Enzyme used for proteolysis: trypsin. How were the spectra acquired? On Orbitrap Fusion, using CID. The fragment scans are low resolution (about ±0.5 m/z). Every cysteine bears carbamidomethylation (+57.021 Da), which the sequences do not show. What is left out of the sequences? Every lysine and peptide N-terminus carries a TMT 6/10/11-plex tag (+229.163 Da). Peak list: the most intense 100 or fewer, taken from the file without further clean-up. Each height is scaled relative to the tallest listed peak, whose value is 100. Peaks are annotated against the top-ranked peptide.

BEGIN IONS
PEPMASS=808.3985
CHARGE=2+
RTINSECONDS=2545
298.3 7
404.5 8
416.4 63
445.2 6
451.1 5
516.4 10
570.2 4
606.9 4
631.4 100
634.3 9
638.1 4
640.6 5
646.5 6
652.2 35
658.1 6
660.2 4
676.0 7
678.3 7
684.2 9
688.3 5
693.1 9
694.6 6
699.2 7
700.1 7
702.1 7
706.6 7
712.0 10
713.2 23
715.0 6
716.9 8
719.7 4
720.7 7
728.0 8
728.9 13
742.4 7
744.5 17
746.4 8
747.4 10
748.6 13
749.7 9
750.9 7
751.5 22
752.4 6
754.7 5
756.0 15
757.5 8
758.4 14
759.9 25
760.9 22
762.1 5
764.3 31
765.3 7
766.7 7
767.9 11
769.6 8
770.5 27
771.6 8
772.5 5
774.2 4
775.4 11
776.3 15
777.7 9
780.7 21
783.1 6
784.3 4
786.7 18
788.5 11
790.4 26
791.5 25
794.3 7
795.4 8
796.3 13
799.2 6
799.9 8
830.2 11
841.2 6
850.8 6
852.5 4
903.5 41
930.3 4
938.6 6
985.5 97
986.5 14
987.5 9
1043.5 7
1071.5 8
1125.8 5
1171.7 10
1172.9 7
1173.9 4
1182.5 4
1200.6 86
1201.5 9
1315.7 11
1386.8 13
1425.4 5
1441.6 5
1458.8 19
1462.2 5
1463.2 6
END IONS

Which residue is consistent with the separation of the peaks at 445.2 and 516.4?
Taking the difference yields 71.2, in agreement with alanine (A), residue mass 71.0.

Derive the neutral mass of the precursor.
Multiplying (m/z − 1.00728) by 2 gives a neutral mass of 1614.782 Da.

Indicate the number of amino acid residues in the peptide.
Residue count: 16.

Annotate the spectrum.
y4: 416.4
y11: 985.5
y13 +AD: 1171.7
y15 +GS: 1315.7
b3 +AGS: 445.2
b4 +A: 516.4
b5 +D: 631.4
b7 +GS: 775.4
b9 +GA: 903.5
b11 +PA: 1071.5
b12 +E: 1200.6
b15 +PGS: 1441.6
b7-H2O: 757.5
b7-NH3: 758.4
a7: 747.4
y11 iso1: 986.5
y13 iso1: 1172.9
b12 iso1: 1201.5

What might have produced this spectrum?
AGSADGSGAPAEPGSR
Conf.: 99%

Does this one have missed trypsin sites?
No.

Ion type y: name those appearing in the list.
y4, y11, y13 and y15.

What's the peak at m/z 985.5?
At m/z 985.5: y11, corresponding to the last 11 residues (GSGAPAEPGSR), charge 1+.